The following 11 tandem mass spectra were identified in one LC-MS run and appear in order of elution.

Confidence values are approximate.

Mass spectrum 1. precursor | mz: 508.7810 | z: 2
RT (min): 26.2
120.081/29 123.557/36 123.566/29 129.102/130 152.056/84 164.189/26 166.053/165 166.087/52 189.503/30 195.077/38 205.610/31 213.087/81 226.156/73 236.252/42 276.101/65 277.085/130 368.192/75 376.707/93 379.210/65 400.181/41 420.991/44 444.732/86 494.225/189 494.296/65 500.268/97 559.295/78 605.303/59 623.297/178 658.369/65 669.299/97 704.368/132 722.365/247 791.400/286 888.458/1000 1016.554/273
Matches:
1. KPSPRADVF (very high)
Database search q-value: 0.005; Protein: Histone-lysine N-methyltransferase 2C (KMT2C, Q8NEZ4)
Peaks accounted for: 120.081 (Imm-F), 166.087 (y1), 226.156 (b2), 368.192 (b7-NH3^2+), 376.707 (b7^2+), 444.732 (y8^2+), 500.268 (precursor-NH3^2+), 704.368 (y6), 791.400 (y7), 888.458 (y8), 1016.554 (precursor)

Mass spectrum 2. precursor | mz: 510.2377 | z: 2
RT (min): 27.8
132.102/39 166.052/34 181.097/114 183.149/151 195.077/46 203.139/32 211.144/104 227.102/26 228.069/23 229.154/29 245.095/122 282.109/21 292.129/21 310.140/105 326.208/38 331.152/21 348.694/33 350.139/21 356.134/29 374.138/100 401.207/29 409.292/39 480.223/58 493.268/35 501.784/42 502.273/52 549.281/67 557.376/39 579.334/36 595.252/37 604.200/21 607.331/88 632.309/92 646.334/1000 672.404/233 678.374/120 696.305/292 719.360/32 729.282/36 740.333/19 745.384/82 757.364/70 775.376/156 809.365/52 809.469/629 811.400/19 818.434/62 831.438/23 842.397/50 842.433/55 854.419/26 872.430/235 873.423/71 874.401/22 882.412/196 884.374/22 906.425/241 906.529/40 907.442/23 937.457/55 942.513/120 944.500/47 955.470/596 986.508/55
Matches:
1. M[+15.9949]PEPASRCL (very high)
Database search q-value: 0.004; Protein: Protein canopy homolog 3 (CNPY3, Q9BT09)
Peaks accounted for: 132.102 (y1), 181.097 (b2-CH4SO), 245.095 (b2), 310.140 (b3-CH4SO), 374.138 (b3), 549.281 (y5), 646.334 (y6), 757.364 (y7-H2O), 775.376 (y7), 854.419 (y8-H2O), 872.430 (y8)

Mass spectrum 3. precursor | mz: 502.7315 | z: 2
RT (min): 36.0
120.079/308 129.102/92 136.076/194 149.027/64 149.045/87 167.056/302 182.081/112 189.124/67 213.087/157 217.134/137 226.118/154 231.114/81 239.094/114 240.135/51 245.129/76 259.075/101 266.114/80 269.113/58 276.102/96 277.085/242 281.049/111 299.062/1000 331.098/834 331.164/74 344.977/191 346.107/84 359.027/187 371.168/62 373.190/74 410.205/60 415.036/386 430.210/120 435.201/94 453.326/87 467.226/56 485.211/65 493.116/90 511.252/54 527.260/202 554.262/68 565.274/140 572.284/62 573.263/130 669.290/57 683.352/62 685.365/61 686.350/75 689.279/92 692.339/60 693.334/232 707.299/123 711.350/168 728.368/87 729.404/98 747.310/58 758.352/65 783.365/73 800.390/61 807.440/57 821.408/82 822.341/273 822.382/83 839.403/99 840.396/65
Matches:
1. FPQGPPSQM[+15.9949] (very high)
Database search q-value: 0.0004; Protein: Paraspeckle component 1 (PSPC1, Q8WXF1)
Peaks accounted for: 120.079 (Imm-F), 217.134 (a2), 245.129 (b2), 276.102 (y2-H2O), 277.085 (y2-NH3), 373.190 (b3), 410.205 (internal-PPSQ), 430.210 (b4), 511.252 (y5-CH4SO), 527.260 (b5), 683.352 (a7), 693.334 (b7-H2O), 711.350 (b7), 821.408 (b8-H2O), 822.382 (b8-NH3), 839.403 (b8)

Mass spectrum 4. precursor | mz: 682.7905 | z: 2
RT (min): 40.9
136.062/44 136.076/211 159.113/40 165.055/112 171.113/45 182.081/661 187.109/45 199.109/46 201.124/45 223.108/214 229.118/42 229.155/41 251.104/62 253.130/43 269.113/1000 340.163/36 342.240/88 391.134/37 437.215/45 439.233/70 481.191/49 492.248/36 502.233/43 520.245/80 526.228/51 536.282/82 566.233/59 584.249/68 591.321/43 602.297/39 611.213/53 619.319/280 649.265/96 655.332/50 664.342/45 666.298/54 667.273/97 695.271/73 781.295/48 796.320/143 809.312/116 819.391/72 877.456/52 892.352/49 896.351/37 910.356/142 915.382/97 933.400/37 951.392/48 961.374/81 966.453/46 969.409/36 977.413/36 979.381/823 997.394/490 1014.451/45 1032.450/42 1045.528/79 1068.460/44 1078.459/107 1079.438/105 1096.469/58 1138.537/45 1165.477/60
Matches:
1. TPTGYM[+15.9949]ENSVSY (very high)
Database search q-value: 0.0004; Protein: C-Maf-inducing protein (CMIP, Q8IY22)
Peaks accounted for: 136.076 (Imm-Y), 159.113 (internal-SV-CO), 171.113 (a2), 182.081 (y1), 187.109 (internal-SV), 199.109 (b2), 251.104 (y2-H2O), 269.113 (y2), 492.248 (a5), 502.233 (b5-H2O), 520.245 (b5), 649.265 (b6-H2O), 667.273 (b6), 695.271 (internal-PTGYM[+15.9949]E), 796.320 (b7), 892.352 (b8-H2O), 910.356 (b8), 933.400 (b9-CH4SO), 979.381 (b9-H2O), 997.394 (b9), 1068.460 (a10), 1078.459 (b10-H2O), 1079.438 (b10-NH3), 1096.469 (b10), 1165.477 (b11-H2O)

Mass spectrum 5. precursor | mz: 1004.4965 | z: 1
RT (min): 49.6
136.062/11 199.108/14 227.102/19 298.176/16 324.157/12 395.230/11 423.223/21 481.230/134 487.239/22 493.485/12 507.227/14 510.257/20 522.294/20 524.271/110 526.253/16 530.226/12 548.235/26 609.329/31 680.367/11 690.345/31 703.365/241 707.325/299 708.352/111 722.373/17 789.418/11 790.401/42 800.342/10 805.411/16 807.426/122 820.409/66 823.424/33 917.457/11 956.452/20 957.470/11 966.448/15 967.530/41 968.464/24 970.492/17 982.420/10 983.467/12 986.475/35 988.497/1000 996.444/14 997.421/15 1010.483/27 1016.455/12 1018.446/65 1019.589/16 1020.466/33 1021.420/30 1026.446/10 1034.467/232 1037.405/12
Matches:
1. SPLPEPTTY (very high)
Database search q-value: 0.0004; Protein: Leukosialin (SPN, P16150)
Peaks accounted for: 298.176 (b3), 324.157 (internal-PEP), 395.230 (b4), 481.230 (y4), 524.271 (b5), 526.253 (internal-PEPTT), 707.325 (y6), 722.373 (b7), 805.411 (b8-H2O), 820.409 (y7), 823.424 (b8), 917.457 (y8), 986.475 (precursor-H2O)

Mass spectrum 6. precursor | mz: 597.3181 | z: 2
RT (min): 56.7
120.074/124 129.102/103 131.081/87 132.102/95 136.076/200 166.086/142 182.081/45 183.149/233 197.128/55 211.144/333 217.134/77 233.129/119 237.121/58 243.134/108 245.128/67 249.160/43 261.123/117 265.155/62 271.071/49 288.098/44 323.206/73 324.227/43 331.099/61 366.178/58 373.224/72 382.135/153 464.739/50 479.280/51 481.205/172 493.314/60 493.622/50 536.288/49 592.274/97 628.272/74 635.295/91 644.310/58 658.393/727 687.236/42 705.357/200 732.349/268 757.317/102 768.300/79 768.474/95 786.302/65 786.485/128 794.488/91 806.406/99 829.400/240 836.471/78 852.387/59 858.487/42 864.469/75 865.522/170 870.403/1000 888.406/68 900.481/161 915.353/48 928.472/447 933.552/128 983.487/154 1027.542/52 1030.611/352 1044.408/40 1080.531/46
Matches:
1. LPLPEIDHIM[+15.9949] (high)
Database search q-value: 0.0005; Protein: Tyrosine--tRNA ligase, mitochondrial (YARS2, Q9Y2Z4)
Peaks accounted for: 183.149 (a2), 211.144 (b2), 324.227 (b3), 366.178 (internal-IDH), 592.274 (internal-PEIDH), 644.310 (y5), 705.357 (internal-PEIDHI), 806.406 (y7-CH4SO), 852.387 (y7-H2O), 870.403 (y7), 983.487 (y8), 1080.531 (y9)
Likely also present: YPFKPPKVAF (2+, m/z 597.34): 166.086 (y1), 237.121 (y2), 261.123 (b2), 536.288 (b4), 658.393 (y6), 786.485 (y7), 858.487 (b7), 933.552 (y8), 1030.611 (y9)

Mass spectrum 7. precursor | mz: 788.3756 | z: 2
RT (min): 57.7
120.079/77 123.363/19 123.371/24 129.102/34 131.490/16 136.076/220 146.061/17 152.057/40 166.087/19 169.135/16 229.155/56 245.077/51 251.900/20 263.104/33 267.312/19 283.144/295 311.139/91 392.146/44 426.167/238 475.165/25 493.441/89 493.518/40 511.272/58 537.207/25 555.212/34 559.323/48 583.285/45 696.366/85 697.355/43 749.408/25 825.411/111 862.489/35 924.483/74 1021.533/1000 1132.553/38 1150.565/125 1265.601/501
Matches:
1. YFDEPVELRSSSF (very high)
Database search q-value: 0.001; Protein: ADP-ribosylation factor GTPase-activating protein 3 (ARFGAP3, Q9NP61)
Peaks accounted for: 120.079 (Imm-F), 136.076 (Imm-Y), 166.087 (y1), 245.077 (internal-DE), 263.104 (internal-FD), 283.144 (a2), 311.139 (b2), 392.146 (internal-FDE), 426.167 (b3), 511.272 (y9^2+), 555.212 (b4), 583.285 (y5), 696.366 (y6), 825.411 (y7), 924.483 (y8), 1021.533 (y9), 1150.565 (y10), 1265.601 (y11)

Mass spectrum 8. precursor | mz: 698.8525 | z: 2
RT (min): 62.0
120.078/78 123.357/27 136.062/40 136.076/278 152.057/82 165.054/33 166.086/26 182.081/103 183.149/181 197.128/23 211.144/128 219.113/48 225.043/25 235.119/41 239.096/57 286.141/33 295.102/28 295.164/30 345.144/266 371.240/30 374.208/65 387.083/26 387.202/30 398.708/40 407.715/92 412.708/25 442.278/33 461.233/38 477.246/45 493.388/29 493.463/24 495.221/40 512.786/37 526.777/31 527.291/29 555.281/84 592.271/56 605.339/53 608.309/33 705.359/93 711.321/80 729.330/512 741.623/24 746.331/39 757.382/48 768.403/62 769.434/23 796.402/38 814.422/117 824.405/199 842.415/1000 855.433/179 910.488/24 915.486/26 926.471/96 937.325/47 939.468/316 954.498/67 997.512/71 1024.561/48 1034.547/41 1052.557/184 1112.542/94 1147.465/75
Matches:
1. HPELHDIPIYY (very high)
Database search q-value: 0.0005; Protein: Cleavage and polyadenylation specificity factor subunit 3 (CPSF3, Q9UKF6)
Peaks accounted for: 136.076 (Imm-Y), 182.081 (y1), 183.149 (internal-IP-CO), 211.144 (internal-IP), 235.119 (b2), 345.144 (y2), 374.208 (internal-PIY), 412.708 (b7-H2O^2+), 461.233 (b8-H2O^2+), 477.246 (b4), 495.221 (internal-ELHD), 526.777 (b9^2+), 555.281 (y4), 592.271 (internal-PELHD), 608.309 (b10^2+), 705.359 (internal-PELHDI), 711.321 (b6-H2O), 729.330 (b6), 814.422 (a7), 824.405 (b7-H2O), 842.415 (b7), 939.468 (b8), 1024.561 (a9), 1034.547 (b9-H2O), 1052.557 (b9)

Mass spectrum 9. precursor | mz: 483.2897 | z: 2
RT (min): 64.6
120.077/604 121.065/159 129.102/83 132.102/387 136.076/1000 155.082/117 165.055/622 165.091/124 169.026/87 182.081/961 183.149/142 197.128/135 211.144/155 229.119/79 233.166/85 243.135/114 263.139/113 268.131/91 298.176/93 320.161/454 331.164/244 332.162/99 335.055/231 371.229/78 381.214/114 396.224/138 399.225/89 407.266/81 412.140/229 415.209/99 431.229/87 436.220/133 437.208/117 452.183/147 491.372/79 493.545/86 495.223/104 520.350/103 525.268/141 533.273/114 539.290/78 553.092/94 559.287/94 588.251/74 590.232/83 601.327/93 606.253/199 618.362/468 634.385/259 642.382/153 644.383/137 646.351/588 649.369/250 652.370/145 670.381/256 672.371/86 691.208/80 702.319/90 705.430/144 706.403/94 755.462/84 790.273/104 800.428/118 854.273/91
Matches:
1. IPVPINAEL (high)
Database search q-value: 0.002; Protein: TATA-binding protein-associated factor 172 (BTAF1, O14981)
Peaks accounted for: 132.102 (y1), 183.149 (a2), 211.144 (b2), 243.135 (y2-H2O), 407.266 (b4), 520.350 (b5), 705.430 (b7)

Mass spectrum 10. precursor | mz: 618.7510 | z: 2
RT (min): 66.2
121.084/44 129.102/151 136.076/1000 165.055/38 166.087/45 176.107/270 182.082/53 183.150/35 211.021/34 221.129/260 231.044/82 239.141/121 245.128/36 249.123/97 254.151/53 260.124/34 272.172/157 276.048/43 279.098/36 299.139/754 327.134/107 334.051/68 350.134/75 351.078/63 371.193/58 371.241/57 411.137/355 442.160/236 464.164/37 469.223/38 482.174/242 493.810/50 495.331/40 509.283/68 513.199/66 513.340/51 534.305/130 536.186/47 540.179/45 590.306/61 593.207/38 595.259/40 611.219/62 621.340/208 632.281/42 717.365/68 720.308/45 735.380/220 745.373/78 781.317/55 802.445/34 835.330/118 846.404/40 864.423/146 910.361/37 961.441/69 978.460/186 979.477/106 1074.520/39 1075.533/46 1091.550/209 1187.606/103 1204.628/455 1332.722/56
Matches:
1. YYDALCSGEIC (high)
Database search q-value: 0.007; Protein: Tropomodulin-4 (TMOD4, Q9NZQ9)
Peaks accounted for: 136.076 (Imm-Y), 299.139 (a2), 327.134 (b2), 350.134 (internal-YDA), 442.160 (b3), 513.199 (b4), 593.207 (y6-H2O), 611.219 (y6), 910.361 (y9)

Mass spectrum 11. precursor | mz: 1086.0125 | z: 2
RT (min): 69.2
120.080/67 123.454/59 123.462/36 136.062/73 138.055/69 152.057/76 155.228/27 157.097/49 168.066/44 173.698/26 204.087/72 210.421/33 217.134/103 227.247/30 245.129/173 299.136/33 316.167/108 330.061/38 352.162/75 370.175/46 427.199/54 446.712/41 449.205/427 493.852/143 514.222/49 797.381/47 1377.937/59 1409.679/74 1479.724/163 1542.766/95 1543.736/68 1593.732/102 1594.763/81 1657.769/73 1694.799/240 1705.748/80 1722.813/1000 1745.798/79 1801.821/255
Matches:
1. SPGGAGSDTLVRYFANEPFAD (high)
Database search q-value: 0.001; Protein: Sortilin-related receptor (SORL1, Q92673)
Peaks accounted for: 120.080 (Imm-F), 157.097 (a2), 217.134 (internal-PF-CO), 245.129 (internal-PF), 299.136 (b4), 316.167 (internal-PFA), 352.162 (b5-H2O), 370.175 (b5), 427.199 (b6), 449.205 (y4), 514.222 (b7), 797.381 (b16^2+), 1479.724 (b15), 1542.766 (y13), 1657.769 (y14), 1705.748 (b17-NH3), 1722.813 (b17), 1801.821 (y16)

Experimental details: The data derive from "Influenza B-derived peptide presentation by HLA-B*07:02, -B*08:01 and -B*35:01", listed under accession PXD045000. Origin (species): Homo sapiens. The study identifies influenza B virus peptides presented by HLA-B*07:02, -B*08:01 and -B*35:01, using C1R B-lymphoblastoid cells transfected with each allele, infected with influenza B or left uninfected, and profiling HLA class I immunopeptidomes. This deposit holds the uninfected C1R.B*07:02 and C1R.B*35:01 samples, each split into 9 peptide fraction pools. Conditions of this sample: strain: C1R.B*35:01; material: B-lymphoblastoid cells; genotype: transfected with HLA-B*35:01; treatment: uninfected; extract: HLA class I peptides immunopurified with W6/32 antibody; fraction: pool 4. Note that the peptides were measured with no protease digestion. Instrument used: Q Exactive.